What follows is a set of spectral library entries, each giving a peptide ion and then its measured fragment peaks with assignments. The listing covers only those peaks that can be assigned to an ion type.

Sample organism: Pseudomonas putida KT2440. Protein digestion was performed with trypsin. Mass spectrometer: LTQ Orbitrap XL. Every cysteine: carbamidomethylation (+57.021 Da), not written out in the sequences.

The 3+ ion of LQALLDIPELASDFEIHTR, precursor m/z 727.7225
(175.119;46) (y1);(185.128;161) (internal-AL);(225.122;100) (b2-NH3);(227.102;279) (internal-PE);(242.149;720) (b2)
(313.188;597) (b3);(340.186;52) (internal-IPE);(342.203;281) (internal-LLD);(413.238;469) (internal-ALLD);(526.318;99) (y4)
(707.849;660) (y12++);(802.422;108) (y6);(1004.476;413) (y8);(1075.510;391) (y9);(1188.593;52) (y10)
(1414.691;999) (y12)
Probability: 99%

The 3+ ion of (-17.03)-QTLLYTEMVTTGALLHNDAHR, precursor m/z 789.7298
(175.119;445) (y1);(199.181;438) (internal-LL-CO);(227.175;402) (internal-LL);(308.161;150) (b3-H2O);(326.169;309) (b3)
(383.214;78) (y3);(411.262;464) (a4);(439.256;725) (b4);(653.338;328) (y12++);(702.864;293) (y13++)
(749.341;381) (y6);(768.391;212) (y14++);(832.913;83) (y15++);(862.428;273) (y7);(883.432;999) (y16++)
(964.961;817) (y17++);(975.503;78) (y8);(1103.564;189) (y10);(1204.604;169) (y11);(1305.662;488) (y12)
Probability: 99%

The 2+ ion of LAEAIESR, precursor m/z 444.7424
(86.097;999) (immonium L/I);(102.055;42) (immonium E);(157.133;471) (a2);(175.119;53) (y1);(185.128;391) (b2)
(201.086;25) (internal-AE);(262.150;148) (y2);(314.171;24) (b3);(391.192;107) (y3);(504.275;101) (y4)
(575.312;231) (y5);(686.348;23) (y6-H2O);(704.354;348) (y6);(775.391;175) (y7)
Probability: 99%